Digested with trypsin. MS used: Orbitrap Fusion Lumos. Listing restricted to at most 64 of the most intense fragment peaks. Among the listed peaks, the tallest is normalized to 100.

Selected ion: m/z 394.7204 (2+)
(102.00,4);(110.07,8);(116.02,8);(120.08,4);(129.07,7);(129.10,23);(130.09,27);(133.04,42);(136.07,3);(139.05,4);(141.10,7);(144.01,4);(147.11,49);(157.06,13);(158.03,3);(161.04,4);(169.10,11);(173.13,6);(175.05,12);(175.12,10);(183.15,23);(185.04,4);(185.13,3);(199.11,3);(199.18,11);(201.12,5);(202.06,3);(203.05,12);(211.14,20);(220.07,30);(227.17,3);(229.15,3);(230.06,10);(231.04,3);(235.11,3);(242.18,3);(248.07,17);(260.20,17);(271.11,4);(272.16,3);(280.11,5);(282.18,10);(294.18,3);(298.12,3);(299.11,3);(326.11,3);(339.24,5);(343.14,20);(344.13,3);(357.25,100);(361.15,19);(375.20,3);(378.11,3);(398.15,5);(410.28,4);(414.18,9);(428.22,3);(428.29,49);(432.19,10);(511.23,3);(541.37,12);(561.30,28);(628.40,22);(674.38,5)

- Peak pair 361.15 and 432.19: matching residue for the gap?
  The spacing of 71.04 matches alanine (A), whose residue mass is 71.04.

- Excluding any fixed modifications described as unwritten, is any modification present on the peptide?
  Yes, report carbamidomethylation on C1.

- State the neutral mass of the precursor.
  First m/z − 1.00728, then × 2: 787.426 Da.

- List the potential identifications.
  C(cam)SLAPLK
Est. probability: 0.99

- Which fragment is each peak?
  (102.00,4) ?;(110.07,8) ?;(116.02,8) ?;(120.08,4) ?;(129.07,7) ?;(129.10,23) y1-H2O;(130.09,27) y1-NH3;(133.04,42) a1;(136.07,3) ?;(139.05,4) ?;(141.10,7) int(AP-CO);(144.01,4) ?;(147.11,49) y1;(157.06,13) ?;(158.03,3) ?;(161.04,4) ?;(169.10,11) int(AP);(173.13,6) int(SL-CO);(175.05,12) ?;(175.12,10) ?;(183.15,23) int(PL-CO);(185.04,4) ?;(185.13,3) int(LA);(199.11,3) ?;(199.18,11) ?;(201.12,5) int(SL);(202.06,3) ?;(203.05,12) ?;(211.14,20) int(PL);(220.07,30) a2;(227.17,3) ?;(229.15,3) ?;(230.06,10) b2-H2O;(231.04,3) ?;(235.11,3) ?;(242.18,3) y2-H2O;(248.07,17) b2;(260.20,17) y2;(271.11,4) ?;(272.16,3) int(SLA);(280.11,5) ?;(282.18,10) int(LAP);(294.18,3) ?;(298.12,3) ?;(299.11,3) ?;(326.11,3) ?;(339.24,5) y3-H2O;(343.14,20) b3-H2O;(344.13,3) ?;(357.25,100) y3;(361.15,19) b3;(375.20,3) ?;(378.11,3) ?;(398.15,5) ?;(410.28,4) y4-H2O;(414.18,9) b4-H2O;(428.22,3) ?;(428.29,49) y4;(432.19,10) b4;(511.23,3) b5-H2O;(541.37,12) y5;(561.30,28) ?;(628.40,22) y6;(674.38,5) ?

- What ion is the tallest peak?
  Ion y3 is the peak at m/z 357.25: the last 3 residues (PLK), charge 1+.

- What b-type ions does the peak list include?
  b2, b3 and b4.

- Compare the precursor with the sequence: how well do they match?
  Calculation gives m/z 394.7204, hence an error of 0.0 ppm.